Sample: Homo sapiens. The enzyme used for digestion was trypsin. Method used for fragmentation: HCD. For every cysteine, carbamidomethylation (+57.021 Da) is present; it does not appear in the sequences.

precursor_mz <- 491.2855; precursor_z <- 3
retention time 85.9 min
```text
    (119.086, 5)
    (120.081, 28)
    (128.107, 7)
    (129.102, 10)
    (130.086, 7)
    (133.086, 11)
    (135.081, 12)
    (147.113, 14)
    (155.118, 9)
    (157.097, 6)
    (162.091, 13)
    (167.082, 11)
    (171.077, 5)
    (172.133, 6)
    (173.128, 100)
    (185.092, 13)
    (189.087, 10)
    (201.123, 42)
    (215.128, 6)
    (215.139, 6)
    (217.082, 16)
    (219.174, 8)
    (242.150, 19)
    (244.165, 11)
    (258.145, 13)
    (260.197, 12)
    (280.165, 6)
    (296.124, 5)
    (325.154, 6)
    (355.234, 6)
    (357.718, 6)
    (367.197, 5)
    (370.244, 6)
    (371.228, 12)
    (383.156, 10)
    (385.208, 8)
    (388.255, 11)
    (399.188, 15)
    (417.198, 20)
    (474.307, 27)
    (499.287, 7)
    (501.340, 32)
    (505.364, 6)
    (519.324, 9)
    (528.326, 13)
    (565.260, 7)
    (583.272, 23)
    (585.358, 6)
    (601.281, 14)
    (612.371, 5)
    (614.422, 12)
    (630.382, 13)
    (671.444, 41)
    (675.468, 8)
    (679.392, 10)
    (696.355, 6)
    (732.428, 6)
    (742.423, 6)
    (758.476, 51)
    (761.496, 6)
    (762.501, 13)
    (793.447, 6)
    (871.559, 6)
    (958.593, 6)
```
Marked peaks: 147.11 -> y1; 260.20 -> y2; 388.26 -> y3; 501.34 -> y4; 614.42 -> y5; 671.44 -> y6; 758.48 -> y7; 871.56 -> y8; 958.59 -> y9; 528.33 -> y10^2; 201.12 -> b2; 417.20 -> b4; 601.28 -> b6; 129.10 -> y1-H2O; 130.09 -> y1-NH3; 370.24 -> y3-H2O; 371.23 -> y3-NH3; 519.32 -> y10-H2O^2; 399.19 -> b4-H2O; 583.27 -> b6-H2O; 696.36 -> b7-H2O; 173.13 -> a2; 157.10 -> internal-PS-CO; 167.08 -> internal-PS-H2O; 185.09 -> internal-PS; 189.09 -> internal-SE-CO; 217.08 -> internal-SE; 242.15 -> internal-LQ; 258.15 -> internal-LSG; 355.23 -> internal-LLQ; 385.21 -> internal-PSLS
Match: TVSEPSLSGLLQIK
Conf.: high, 99%
Could also be: n/a
Modified residues: none
Precursor error: +3.6 ppm
Bonds covered: 11 of 13
Protein: Methylcytosine dioxygenase TET2 (TET2, Q6N021)
Position in protein: 97-110
Protein's organism: Homo sapiens
Measured neutral mass: 1470.835 Da